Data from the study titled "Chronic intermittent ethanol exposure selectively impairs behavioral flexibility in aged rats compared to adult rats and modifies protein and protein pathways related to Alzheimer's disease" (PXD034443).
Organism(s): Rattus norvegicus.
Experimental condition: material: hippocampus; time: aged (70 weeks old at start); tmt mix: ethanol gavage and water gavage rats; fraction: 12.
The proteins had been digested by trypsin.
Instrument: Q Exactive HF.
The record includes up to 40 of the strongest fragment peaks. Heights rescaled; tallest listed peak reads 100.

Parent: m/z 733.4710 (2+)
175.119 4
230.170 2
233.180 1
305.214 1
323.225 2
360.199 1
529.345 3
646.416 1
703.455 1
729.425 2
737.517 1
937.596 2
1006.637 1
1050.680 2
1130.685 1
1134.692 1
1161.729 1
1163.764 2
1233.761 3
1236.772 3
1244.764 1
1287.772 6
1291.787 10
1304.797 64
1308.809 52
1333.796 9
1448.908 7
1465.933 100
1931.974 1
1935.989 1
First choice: (+304.21)-K(+304.21)AELLQR (prob. 55%); alternatively (+304.21)-K(+304.21)AEIIQR (prob. 30%)
Fragment annotation, taking the likeliest candidate:
175.119 4 y1
230.170 2 ?
233.180 1 ?
305.214 1 intact tag
323.225 2 ?
360.199 1 ?
529.345 3 y4
646.416 1 b6(2+)
703.455 1 ?
729.425 2 y6
737.517 1 b1
937.596 2 b3
1006.637 1 ?
1050.680 2 b4
1130.685 1 ?
1134.692 1 ?
1161.729 1 ?
1163.764 2 b5
1233.761 3 ?
1236.772 3 ?
1244.764 1 ?
1287.772 6 ?
1291.787 10 ?
1304.797 64 ?
1308.809 52 ?
1333.796 9 ?
1448.908 7 ?
1465.933 100 precursor
1931.974 1 ?
1935.989 1 ?